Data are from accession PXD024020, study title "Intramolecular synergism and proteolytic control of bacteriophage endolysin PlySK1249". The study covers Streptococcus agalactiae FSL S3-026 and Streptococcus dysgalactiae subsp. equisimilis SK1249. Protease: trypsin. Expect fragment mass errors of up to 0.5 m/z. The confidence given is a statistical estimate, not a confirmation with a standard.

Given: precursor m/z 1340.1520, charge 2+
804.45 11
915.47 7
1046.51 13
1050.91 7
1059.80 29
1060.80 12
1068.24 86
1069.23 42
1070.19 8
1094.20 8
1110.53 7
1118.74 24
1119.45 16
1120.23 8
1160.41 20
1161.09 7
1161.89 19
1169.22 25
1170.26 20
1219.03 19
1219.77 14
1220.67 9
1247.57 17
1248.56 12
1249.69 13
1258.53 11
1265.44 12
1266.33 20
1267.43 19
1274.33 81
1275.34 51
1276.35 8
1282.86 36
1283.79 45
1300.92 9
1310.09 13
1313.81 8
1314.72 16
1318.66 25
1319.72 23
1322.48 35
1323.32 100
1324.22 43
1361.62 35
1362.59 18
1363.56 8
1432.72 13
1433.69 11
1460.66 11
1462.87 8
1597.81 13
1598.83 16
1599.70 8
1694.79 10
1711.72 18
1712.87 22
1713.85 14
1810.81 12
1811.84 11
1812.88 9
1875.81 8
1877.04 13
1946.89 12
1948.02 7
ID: DQVTTPQVVNHVNSNNQAQQMAQK (99%)
Modified residues: none
Formula: C109H179N37O40S
Mass error: +2.4 ppm
Explained intensity: 40%
Bond coverage: 14 of 23
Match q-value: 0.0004
Order taken from the database: Q2-V3, P6-V8, N16-Q17, Q19-K24
Peaks accounted for: y7 804.45, y9 +NQ 1046.51, y10 +N 1160.41, y11 +S 1247.57, y12 +N 1361.62, y13 +V 1460.66, y14 +H 1597.81, y15 +N 1711.72, y16 +V 1810.81, y19^2 +PQV 1068.24, y20^2 +T 1118.74, y21^2 +T 1169.22, y23^2 +QV 1282.86, b12 1318.66, b13 +N 1432.72, b17 1875.81, b18 +A 1946.89, y8-NH3 915.47, y15-NH3 1694.79, y11 13C 1248.56, b12 13C 1319.72, y12 13C 1362.59, b13 13C 1433.69, y14 13C 1598.83, y15 13C 1712.87, y16 13C 1811.84, b18 13C 1948.02